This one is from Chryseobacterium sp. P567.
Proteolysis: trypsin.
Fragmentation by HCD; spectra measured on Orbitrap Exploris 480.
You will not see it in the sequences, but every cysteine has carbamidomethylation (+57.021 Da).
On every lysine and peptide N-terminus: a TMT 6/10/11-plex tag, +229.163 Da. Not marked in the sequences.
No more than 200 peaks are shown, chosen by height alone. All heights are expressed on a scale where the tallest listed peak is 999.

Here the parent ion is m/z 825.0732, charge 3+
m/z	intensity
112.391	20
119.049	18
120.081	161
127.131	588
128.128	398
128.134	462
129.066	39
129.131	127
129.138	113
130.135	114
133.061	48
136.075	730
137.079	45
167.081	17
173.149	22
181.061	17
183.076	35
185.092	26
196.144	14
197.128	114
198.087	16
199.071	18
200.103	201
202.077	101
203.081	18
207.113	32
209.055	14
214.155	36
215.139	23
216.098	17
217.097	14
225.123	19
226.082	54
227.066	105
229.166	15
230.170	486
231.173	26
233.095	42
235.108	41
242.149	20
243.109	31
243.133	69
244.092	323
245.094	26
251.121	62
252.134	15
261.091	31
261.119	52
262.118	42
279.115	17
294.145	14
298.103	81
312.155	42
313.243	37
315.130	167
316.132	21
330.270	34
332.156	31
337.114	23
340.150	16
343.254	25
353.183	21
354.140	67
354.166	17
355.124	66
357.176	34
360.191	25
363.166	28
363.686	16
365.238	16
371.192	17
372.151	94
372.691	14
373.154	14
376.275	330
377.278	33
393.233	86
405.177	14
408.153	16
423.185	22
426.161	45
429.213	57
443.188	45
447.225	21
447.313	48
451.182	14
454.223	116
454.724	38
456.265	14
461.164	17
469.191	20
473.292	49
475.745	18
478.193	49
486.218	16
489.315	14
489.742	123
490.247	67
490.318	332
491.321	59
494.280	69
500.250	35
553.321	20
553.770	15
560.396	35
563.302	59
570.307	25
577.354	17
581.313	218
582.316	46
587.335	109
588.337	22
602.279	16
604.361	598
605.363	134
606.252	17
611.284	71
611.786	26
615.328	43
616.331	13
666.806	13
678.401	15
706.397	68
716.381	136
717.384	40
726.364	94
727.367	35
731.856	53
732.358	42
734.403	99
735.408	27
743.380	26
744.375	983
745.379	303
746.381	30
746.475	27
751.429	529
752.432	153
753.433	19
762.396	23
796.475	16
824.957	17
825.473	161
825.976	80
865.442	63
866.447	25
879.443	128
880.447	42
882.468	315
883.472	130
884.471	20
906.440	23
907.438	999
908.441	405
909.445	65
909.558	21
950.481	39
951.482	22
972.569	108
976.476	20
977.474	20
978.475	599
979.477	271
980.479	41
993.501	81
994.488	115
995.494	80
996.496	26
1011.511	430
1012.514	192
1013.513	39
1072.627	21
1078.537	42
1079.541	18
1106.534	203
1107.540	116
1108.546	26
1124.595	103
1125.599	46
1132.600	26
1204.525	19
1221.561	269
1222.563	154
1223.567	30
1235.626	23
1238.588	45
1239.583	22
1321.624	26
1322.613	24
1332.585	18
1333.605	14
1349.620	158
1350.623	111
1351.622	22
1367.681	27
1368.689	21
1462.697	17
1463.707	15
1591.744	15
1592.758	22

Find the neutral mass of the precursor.
With 1.00728 as the proton mass, (m/z − 1.00728) × 3 = 2472.198 Da.

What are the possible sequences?
YTSYYAQDQIEMFNNK (very strong, 99%)

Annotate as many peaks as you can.
376.275 y1 | 490.318 y2 | 604.361 y3 | 751.429 y4 | 882.468 y5 | 1011.511 y6 | 1124.595 y7 | 1367.681 y9 | 393.233 b1 | 494.280 b2 | 581.313 b3 | 744.375 b4 | 907.438 b5 | 978.475 b6 | 1106.534 b7 | 1221.561 b8 | 1349.620 b9 | 1462.697 b10 | 1591.744 b11 | 473.292 y2-NH3 | 587.335 y3-NH3 | 734.403 y4-NH3 | 865.442 y5-NH3 | 993.501 y6-H2O | 994.488 y6-NH3 | 1235.626 y8-NH3 | 563.302 b3-H2O | 726.364 b4-H2O | 1204.525 b8-NH3 | 1332.585 b9-NH3 | 365.238 a1 | 553.321 a3 | 716.381 a4 | 879.443 a5 | 950.481 a6 | 1078.537 a7 | 1321.624 a9 | 200.103 int(AQ) | 207.113 int(YA-CO) | 214.155 int(QI-CO) | 215.139 int(IE-CO) | 216.098 int(QD-CO) | 225.123 int(IE-H2O) | 233.095 int(EM-CO) | 235.108 int(YA) | 242.149 int(QI) | 243.133 int(IE) | 244.092 int(QD) | 251.121 int(MF-CO) | 261.091 int(EM) | 262.118 int(FN) | 279.115 int(MF) | 315.130 int(AQD) | 353.183 int(QIE-H2O) | 357.176 int(DQI) | 363.166 int(YAQ) | 371.192 int(QIE) | 372.151 int(QDQ) | 443.188 int(AQDQ) | 478.193 int(YAQD) | 486.218 int(DQIE) | 120.081 imm F | 136.075 imm Y | 230.170 cleaved tag | 127.131 reporter | 128.128 reporter | 128.134 reporter | 129.131 reporter | 129.138 reporter | 130.135 reporter | 137.079 imm Y isotope | 231.173 cleaved tag isotope | 245.094 int(QD) isotope | 316.132 int(AQD) isotope | 373.154 int(QDQ) isotope | 377.278 y1 isotope | 491.321 y2 isotope | 582.316 b3 isotope | 588.337 y3-NH3 isotope | 605.363 y3 isotope | 717.384 a4 isotope | 727.367 b4-H2O isotope | 735.408 y4-NH3 isotope | 745.379 b4 isotope | 746.381 b4 2nd isotope | 752.432 y4 isotope | 753.433 y4 2nd isotope | 866.447 y5-NH3 isotope | 880.447 a5 isotope | 883.472 y5 isotope | 884.471 y5 2nd isotope | 908.441 b5 isotope | 909.445 b5 2nd isotope | 951.482 a6 isotope | 979.477 b6 isotope | 980.479 b6 2nd isotope | 995.494 y6-NH3 isotope | 996.496 y6-NH3 2nd isotope | 1012.514 y6 isotope | 1013.513 y6 2nd isotope | 1079.541 a7 isotope | 1107.540 b7 isotope | 1108.546 b7 2nd isotope | 1125.599 y7 isotope | 1222.563 b8 isotope | 1223.567 b8 2nd isotope | 1350.623 b9 isotope | 1351.622 b9 2nd isotope | 1368.689 y9 isotope | 1463.707 b10 isotope | 1592.758 b11 isotope

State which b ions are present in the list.
b1, b2, b3, b4, b5, b6, b7, b8, b9, b10 and b11.

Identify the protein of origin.
TonB-dependent siderophore receptor (EU348_19685, A0A411DSC4, Chryseobacterium indologenes), residues 421 to 436 (shared; other genes: 1).